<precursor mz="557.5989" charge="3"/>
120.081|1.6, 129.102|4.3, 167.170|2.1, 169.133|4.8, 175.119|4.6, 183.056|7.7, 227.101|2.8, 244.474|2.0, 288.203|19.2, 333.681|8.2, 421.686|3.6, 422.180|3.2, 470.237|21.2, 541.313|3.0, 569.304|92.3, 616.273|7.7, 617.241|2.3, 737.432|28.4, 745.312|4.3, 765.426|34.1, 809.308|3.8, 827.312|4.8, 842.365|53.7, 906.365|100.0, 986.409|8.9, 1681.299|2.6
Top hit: RSPEVPVPEM[Oxidation]NEDR
Probability: 0.90
Alternatives: nothing close
Modified residues: oxidation on M10
Theoretical neutral mass: 1669.7730 Da
Mass error: +1.1 ppm
Intensity explained: 84%
Cleavages seen: 6 of 13
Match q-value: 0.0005
Source protein: La protein homolog (LOC113506909, A0A7E5WXI8)
Species: Trichoplusia ni
Neutral mass: 1669.775 Da
Annotated peaks: 175.119 -> y1 | 227.101 -> int. PE | 333.681 -> b6^2+ | 470.237 -> b4 | 541.313 -> a5 | 569.304 -> b5 | 616.273 -> y5-CH4SO | 737.432 -> a7 | 745.312 -> y6-CH4SO | 765.426 -> b7 | 809.308 -> y6 | 842.365 -> y7-CH4SO | 906.365 -> y7

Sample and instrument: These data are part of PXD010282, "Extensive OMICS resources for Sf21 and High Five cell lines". The study covers Spodoptera frugiperda and Trichoplusia ni. Digested with trypsin. Fragments with a clear isotope pattern were recalculated as singly charged ions.